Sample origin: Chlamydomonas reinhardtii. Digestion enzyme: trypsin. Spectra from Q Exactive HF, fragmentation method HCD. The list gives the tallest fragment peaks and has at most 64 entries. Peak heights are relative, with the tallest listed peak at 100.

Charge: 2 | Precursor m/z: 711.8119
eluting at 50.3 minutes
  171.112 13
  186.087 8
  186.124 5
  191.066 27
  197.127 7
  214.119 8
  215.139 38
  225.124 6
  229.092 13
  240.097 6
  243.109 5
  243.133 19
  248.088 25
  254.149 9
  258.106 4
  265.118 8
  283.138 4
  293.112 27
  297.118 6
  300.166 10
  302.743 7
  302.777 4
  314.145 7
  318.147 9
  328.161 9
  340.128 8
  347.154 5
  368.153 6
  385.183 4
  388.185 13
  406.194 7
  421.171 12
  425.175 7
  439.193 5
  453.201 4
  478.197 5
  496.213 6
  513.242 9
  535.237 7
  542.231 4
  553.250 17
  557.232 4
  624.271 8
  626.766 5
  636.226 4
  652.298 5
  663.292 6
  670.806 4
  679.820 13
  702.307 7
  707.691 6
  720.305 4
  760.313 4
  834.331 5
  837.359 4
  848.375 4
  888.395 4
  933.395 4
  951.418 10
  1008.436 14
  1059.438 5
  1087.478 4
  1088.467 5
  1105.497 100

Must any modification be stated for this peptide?
No, none.

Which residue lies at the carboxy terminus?
That is aspartate (D).

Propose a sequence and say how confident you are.
EIYEQGQGGNVGGD
Reliability: 99%
Could also be: none in contention

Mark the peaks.
191.066 [y2], 248.088 [y3], 347.154 [y4], 760.313 [y9], 888.395 [y10], 243.133 [b2], 406.194 [b3], 535.237 [b4], 663.292 [b5], 848.375 [b7], 557.232 [y7-H2O], 225.124 [b2-H2O], 388.185 [b3-H2O], 702.307 [b6-H2O], 1059.438 [b10-NH3], 215.139 [a2], 214.119 [int VGG], 229.092 [int GGN], 243.109 [int GQG], 314.145 [int QGQ], 328.161 [int GGNV], 421.171 [int YEQ]